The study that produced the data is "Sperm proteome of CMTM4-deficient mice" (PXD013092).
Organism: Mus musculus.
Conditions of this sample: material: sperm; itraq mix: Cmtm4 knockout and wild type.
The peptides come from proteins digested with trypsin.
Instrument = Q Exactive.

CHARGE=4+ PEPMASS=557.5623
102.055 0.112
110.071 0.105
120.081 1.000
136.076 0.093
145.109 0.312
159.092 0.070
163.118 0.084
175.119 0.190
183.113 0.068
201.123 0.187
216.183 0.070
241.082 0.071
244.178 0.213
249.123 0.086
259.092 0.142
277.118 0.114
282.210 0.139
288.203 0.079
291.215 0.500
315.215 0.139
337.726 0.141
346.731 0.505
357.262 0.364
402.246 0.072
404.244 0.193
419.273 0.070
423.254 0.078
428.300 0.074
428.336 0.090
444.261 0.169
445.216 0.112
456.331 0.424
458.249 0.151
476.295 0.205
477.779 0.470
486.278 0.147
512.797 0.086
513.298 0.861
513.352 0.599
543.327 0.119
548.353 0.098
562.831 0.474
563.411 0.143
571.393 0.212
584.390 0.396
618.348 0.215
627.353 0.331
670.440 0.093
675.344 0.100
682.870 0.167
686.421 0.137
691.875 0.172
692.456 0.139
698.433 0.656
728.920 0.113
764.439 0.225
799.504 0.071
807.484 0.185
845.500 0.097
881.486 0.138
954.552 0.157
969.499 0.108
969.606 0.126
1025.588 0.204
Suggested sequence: [iTRAQ4plex]-VLVGANFEEVAFDEK[iTRAQ4plex]K[iTRAQ4plex] - 0.99
Chemical formula: C94[13C]9H163N22[15N]3O29 | Theoretical neutral mass: 2226.2262 Da | Cleavages seen: 15 of 15 | Taxon: Mus musculus | Precursor neutral mass: 2226.220 Da | Residues whose order the peaks leave open: none
Fragment assignments:
mz,ion
102.06,immonium E
120.08,immonium F
145.11,intact tag
216.18,a1
241.08,int. EE-H2O
244.18,b1
249.12,int. FE-CO
259.09,int. EE
277.12,int. FE
282.21,y2++
291.22,y1
337.73,y3-H2O++
346.73,y3++
357.26,b2
402.25,int. EK[iTRAQ4plex]
404.24,y4++
428.34,a3
456.33,b3
477.78,y5++
513.30,y6++
513.35,b4
562.83,y7++
563.41,y2
584.39,b5
618.35,y8-H2O++
627.35,y8++
670.44,a6
682.87,y9-H2O++
691.88,y9++
692.46,y3
698.43,b6
807.48,y4
845.50,b7
954.55,y5
1025.59,y6